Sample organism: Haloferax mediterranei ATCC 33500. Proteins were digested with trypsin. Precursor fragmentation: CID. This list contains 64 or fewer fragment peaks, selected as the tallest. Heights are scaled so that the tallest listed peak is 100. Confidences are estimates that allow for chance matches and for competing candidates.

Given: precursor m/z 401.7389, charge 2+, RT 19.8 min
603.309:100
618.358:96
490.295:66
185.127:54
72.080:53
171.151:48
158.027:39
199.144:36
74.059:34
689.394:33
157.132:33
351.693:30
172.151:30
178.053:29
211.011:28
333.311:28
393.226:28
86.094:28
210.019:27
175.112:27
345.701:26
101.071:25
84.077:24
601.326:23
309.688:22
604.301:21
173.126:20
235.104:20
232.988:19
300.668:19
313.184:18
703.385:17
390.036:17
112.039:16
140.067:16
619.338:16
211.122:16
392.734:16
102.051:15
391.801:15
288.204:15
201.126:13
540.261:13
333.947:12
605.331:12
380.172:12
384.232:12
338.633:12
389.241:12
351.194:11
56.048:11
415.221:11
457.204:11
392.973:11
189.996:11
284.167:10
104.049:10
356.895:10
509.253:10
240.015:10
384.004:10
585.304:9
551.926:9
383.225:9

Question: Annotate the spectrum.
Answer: 74.059 is Imm-T, 86.094 is Imm-L/I, 101.071 is Imm-Q, 157.132 is a2, 185.127 is b2, 288.204 is y2, 309.688 is y5++, 313.184 is b3, 392.734 is precursor-H2O++, 393.226 is precursor-NH3++, 490.295 is y4, 601.326 is y5-NH3, 618.358 is y5, 689.394 is y6

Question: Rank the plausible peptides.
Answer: LAQTTLR 85%; alternatively anything else 15%

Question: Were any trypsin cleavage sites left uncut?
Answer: No, none.